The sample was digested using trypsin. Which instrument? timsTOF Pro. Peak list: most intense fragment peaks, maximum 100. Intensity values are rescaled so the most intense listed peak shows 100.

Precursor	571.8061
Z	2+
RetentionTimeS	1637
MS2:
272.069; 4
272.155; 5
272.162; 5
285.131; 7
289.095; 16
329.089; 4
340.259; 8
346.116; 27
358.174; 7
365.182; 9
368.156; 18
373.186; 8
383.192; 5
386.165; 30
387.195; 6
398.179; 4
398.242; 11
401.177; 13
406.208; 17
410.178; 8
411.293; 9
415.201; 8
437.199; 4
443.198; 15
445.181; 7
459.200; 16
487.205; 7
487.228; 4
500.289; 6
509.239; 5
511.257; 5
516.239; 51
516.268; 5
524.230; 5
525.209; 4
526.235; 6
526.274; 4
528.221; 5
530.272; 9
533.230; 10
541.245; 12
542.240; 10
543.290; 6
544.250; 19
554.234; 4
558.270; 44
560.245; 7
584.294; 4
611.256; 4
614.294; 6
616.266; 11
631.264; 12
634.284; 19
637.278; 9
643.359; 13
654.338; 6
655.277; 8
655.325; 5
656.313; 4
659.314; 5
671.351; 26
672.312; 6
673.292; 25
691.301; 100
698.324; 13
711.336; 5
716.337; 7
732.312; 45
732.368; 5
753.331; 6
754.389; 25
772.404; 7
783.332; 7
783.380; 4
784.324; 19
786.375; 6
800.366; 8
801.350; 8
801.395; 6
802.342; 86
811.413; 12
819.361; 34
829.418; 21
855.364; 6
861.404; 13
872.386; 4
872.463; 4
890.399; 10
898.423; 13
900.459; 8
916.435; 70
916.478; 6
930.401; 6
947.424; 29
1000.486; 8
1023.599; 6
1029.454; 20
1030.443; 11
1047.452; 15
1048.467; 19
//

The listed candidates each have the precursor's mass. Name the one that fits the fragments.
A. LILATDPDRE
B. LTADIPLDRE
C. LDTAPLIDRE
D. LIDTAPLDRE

A = LILATDPDRE. b and y ions with a match: 6 for A, 0 for B, 0 for C and 2 for D.

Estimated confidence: confident
Fragment annotation: [(340.259, "b3"), (401.177, "y3-H2O"), (411.293, "b4"), (516.239, "y4"), (631.264, "y5"), (732.312, "y6"), (898.423, "y8-H2O"), (916.435, "y8")]